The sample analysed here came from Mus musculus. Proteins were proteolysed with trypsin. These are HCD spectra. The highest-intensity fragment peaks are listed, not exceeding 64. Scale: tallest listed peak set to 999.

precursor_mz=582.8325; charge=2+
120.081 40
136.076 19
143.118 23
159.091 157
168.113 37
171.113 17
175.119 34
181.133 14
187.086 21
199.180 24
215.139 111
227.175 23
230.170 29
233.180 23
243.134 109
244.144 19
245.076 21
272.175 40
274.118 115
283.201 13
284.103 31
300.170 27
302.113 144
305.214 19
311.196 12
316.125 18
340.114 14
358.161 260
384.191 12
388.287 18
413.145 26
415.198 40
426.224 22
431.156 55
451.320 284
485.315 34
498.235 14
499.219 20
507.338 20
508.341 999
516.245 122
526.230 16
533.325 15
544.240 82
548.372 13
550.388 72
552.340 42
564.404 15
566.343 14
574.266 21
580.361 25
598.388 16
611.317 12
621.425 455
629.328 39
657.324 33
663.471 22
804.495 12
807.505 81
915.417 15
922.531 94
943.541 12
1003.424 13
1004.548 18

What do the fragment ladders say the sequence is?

The precursor has m/z 582.8325 and charge 2+, which gives a neutral mass of 1163.650 Da.

Stepping through the y ions from the C-terminus, beginning from water plus a proton (19.018):
y1 451.320: +432.302 = K(+304.21)
y2 508.341: +57.021 = G
y3 621.425: +113.084 = L/I
y4 807.505: +186.080 = W
y5 922.531: +115.026 = D
Going from the last y ion to the whole peptide (MH+): 242.13 = a gap consistent with E + L/I

b ladder, starting at 1.007 for a proton, read from the N-terminus:
b2 243.134: +242.127 = a gap consistent with E + L/I
b3 358.161: +115.027 = D
b4 544.240: +186.079 = W
b5 657.324: +113.084 = L/I
Last b -> MH+ - H2O (whole peptide): 489.32 = a gap consistent with G + K(+304.21)

Reading, N- to C-terminus: {242.127}DWLGK[+304.2071] (unresolved stretches are given as masses). L stands for leucine or isoleucine, which have the same mass.

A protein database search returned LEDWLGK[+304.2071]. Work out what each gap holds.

242.127: LE, 242.127 by calculation
Its calculated mass is 1163.651 Da, and the precursor gives 1163.650.

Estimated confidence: probable, 95%
Assignments: 143.118: int(LG-CO); 159.091: immonium W; 171.113: int(LG); 215.139: a2+; 243.134: b2+; 245.076: int(ED); 272.175: int(WL-CO); 274.118: int(DW-CO); 300.170: int(WL); 302.113: int(DW); 305.214: tag ion; 358.161: b3+; 413.145: int(EDW-H2O); 415.198: int(DWL); 431.156: int(EDW); 451.320: y1+; 508.341: y2+; 516.245: a4+; 526.230: b4-H2O+; 544.240: b4+; 621.425: y3+; 629.328: a5+; 657.324: b5+; 807.505: y4+; 922.531: y5+